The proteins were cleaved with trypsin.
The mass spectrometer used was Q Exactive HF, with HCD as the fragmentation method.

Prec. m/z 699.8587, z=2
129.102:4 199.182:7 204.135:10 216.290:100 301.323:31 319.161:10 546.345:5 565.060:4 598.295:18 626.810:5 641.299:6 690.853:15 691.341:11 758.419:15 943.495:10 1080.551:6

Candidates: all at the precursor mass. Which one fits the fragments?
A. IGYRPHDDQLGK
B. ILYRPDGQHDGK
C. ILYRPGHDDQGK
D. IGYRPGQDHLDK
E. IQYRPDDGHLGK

Answer: B
Number of matched b and y ions: 3 for A, 9 for B, 4 for C, 1 for D and 3 for E.

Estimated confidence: 0.99
What each peak is: 204.135 y2, 319.161 y3, 641.299 y6, 546.345 b4, 758.419 b6, 943.495 b8, 1080.551 b9, 598.295 b10²⁺, 626.810 b11²⁺, 129.102 y1-H2O, 199.182 a2, 690.853 parent-H2O²⁺, 691.341 parent-NH3²⁺